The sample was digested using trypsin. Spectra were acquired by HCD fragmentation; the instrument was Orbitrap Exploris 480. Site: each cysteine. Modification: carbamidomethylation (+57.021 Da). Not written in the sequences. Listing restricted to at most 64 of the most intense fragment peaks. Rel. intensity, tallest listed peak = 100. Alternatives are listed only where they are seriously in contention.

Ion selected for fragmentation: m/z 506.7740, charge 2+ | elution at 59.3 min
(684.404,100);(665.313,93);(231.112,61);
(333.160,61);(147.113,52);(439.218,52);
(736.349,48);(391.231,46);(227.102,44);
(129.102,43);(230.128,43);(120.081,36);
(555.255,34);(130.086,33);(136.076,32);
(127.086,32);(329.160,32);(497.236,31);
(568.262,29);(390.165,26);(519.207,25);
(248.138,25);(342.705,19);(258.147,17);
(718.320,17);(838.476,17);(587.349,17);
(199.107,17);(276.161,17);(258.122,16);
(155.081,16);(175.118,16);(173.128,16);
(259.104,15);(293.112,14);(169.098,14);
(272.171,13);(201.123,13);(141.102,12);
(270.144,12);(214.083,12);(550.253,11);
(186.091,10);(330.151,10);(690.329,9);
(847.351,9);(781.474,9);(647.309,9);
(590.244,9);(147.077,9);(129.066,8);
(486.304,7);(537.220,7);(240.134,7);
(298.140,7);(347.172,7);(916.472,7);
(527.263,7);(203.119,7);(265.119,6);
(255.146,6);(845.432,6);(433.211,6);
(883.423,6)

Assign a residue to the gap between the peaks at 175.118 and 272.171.
The match is proline (P): gap 97.053, residue mass 97.053.

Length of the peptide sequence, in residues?
10 residues long.

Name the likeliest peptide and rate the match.
SSGPPTTIPR
ID confidence: very strong

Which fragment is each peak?
y1 175.118; y2 272.171; y4 486.304; y5 587.349; y6 684.404; y6++ 342.705; y7++ 391.231; y8 838.476; y2-NH3 255.146; b3-H2O 214.083; a2 147.077
Further peaks fit a co-eluting peptide: QFAPEYEK (2+), giving y1 147.113; b3 347.172; y3 439.218; y4 568.262; y5 665.313; y6 736.349; y7 883.423